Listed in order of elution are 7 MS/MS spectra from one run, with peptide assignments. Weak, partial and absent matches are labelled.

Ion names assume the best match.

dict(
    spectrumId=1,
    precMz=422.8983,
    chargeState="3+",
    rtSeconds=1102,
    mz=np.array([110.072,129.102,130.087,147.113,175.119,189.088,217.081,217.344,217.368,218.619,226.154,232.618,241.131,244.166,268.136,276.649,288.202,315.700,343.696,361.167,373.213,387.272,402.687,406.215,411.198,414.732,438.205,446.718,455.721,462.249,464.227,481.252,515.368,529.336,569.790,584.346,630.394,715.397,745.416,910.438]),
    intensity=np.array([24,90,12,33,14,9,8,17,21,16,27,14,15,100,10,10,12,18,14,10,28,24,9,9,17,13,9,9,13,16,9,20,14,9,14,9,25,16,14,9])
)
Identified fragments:
- 147.113: y1 +K
- 244.166: y2 +P
- 529.336: y5 +TAL
- 715.397: y7 +AD
- 462.249: y9++ +HA
- 569.790: y11++ +SQ
- 481.252: b4
- 241.131: b4++
- 276.649: b5++ +A
- 910.438: b9
- 455.721: b9++
- 129.102: y1-H2O
- 130.087: y1-NH3
- 226.154: y2-H2O
- 464.227: b4-NH3
- 232.618: b4-NH3++
- 268.136: b5-NH3++
- 361.167: b7-NH3++
- 411.198: b8-H2O++
- 446.718: b9-H2O++
- 189.088: internal DT-CO
- 217.081: internal DT
- 110.072: imm. H
Likeliest peptide: KSQHAADTALPK, 99%
Modifications: none

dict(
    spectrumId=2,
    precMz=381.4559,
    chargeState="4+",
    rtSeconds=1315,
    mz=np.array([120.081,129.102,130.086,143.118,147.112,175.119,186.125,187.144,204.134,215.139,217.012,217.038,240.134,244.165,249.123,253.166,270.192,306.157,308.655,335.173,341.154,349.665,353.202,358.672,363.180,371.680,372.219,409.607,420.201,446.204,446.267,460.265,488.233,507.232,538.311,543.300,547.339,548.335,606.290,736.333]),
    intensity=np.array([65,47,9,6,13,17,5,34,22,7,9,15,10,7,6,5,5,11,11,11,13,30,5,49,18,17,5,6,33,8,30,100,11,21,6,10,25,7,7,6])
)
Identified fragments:
- 175.119: y1 +R
- 306.157: y2 +M
- 363.180: y3 +G
- 420.201: y4 +G
- 507.232: y5 +S
- 270.192: b2 +LR
- 538.311: b6
- 460.265: b10++
- 253.166: b2-NH3
- 543.300: b12-H2O++
Likeliest peptide: LRGPGGPR(+14.02)GGPSGGMR, 85%
Modifications: methylation on R8

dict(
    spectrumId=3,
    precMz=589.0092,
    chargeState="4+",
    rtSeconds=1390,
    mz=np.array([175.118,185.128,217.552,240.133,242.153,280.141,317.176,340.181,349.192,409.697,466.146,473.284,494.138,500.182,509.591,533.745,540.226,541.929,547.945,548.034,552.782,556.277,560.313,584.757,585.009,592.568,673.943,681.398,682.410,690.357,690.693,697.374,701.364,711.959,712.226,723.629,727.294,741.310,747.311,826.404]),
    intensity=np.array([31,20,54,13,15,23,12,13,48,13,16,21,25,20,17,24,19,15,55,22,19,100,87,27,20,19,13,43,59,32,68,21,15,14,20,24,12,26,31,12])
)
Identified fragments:
- 175.118: y1 +R
- 473.284: y4 +AVQ
- 560.313: y5 +S
- 697.374: y6 +H
- 349.192: y6++
- 509.591: y13+++
- 723.629: y18+++
- 747.311: y19+++ +A
- 185.128: b2 +IA
- 712.226: b6
- 340.181: y6-H2O++
- 584.757: p-NH3++++
- 585.009: p-NH3++++ M+1
Likeliest peptide: IAMENDDGRTEEEKHSAVQR with a calcium ion in place of two protons (+37.947 Da); the site is not settled, 40%

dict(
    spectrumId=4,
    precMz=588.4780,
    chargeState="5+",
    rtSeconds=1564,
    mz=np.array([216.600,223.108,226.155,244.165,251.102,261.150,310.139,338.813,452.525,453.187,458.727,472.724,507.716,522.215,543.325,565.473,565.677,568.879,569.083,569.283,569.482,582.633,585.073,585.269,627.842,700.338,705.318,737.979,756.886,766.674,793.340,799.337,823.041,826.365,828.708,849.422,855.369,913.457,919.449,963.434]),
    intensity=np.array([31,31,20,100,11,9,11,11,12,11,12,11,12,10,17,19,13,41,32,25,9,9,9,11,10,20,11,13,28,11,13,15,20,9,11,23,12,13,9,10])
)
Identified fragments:
- 244.165: y2 +PK
- 627.842: y11++
- 756.886: y13++ +EE
- 849.422: y15++ +NA
- 913.457: y16++ +Q
- 453.187: b8++
- 452.525: b12+++
- 737.979: b19+++
- 799.337: b21+++ +PS
- 226.155: y2-H2O
- 472.724: b9-H3PO4++
- 568.879: p-H3PO4^5
- 585.073: p-NH3^5
- 569.083: p-H3PO4^5 M+1
- 569.283: p-H3PO4^5 M+2
- 569.482: p-H3PO4^5 M+3
- 585.269: p-NH3^5 M+1
Likeliest peptide: RSVS(+79.97)HGSNHAQNAEEQRNEPSVSIPK, 35% or RS(+79.97)VSHGSNHAQNAEEQRNEPSVSIPK, 25% or RSVSHGS(+79.97)NHAQNAEEQRNEPSVSIPK, 25%
Localization is not certain.

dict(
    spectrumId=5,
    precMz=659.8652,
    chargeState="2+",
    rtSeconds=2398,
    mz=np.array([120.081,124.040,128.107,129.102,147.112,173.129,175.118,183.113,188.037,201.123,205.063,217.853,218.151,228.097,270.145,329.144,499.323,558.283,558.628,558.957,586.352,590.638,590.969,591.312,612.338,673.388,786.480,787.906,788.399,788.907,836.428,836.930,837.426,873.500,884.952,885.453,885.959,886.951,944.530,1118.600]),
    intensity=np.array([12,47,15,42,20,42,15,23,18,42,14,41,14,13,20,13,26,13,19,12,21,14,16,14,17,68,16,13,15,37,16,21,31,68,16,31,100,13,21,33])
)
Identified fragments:
- 147.112: y1 +K
- 218.151: y2 +A
- 499.323: y5 +PAL
- 586.352: y6 +S
- 673.388: y7 +S
- 786.480: y8 +L
- 873.500: y9 +S
- 944.530: y10 +A
- 1118.600: y12 +SS
- 201.123: b2 +VT
- 129.102: y1-H2O
- 183.113: b2-H2O
- 270.145: b3-H2O
- 173.129: a2
Likeliest peptide: VTSSASLSSPALAK, 99%
Modifications: none

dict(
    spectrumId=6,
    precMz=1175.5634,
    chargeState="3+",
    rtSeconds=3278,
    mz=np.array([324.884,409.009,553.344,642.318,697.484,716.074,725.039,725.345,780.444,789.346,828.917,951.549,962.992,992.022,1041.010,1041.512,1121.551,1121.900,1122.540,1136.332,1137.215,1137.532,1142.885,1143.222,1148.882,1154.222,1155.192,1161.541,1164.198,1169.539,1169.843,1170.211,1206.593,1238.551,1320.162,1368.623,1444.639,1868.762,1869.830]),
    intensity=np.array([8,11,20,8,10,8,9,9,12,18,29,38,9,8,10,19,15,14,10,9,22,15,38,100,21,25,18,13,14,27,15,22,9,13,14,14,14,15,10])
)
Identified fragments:
- 553.344: y5
- 951.549: y9
- 828.917: y15++
- 1041.010: y19++
- 1320.162: y25++
- 642.318: b6
- 789.346: b7 +M(+15.99)
- 1444.639: b14
- 992.022: y19-H3PO4++
- 1238.551: b24-H3PO4++
- 1142.885: p-H3PO4+++
- 1154.222: p-CH4SO+++
- 1169.539: p-H2O+++
- 1041.512: y19++ M+1
- 1143.222: p-H3PO4+++ M+1
Likeliest peptide: KEQAGQM(+15.99)PETAAGEPTPEPPRTSS(+79.97)PTSLPPLAR, 55%

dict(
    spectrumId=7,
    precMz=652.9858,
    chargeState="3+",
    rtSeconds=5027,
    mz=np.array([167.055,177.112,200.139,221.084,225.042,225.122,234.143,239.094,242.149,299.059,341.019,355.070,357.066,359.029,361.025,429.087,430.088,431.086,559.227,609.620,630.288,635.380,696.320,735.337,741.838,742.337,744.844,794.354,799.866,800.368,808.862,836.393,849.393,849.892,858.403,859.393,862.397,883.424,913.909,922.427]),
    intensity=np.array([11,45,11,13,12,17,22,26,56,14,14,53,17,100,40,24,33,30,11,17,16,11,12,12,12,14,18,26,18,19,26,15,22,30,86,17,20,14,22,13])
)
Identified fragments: none
Likeliest peptide: unidentified

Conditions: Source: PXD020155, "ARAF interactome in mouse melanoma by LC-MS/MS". The sample originates from Mus musculus. Recorded for this sample: strain: NRAS-mutated mouse melanoma cells; material: cultured melanoma cells; medium: HAM F-12 with 10% fetal bovine serum; extract: anti-ARAF immunoprecipitation, on-bead tryptic digest. Digested with trypsin. Note that the data were acquired on Q Exactive HF-X with HCD fragmentation.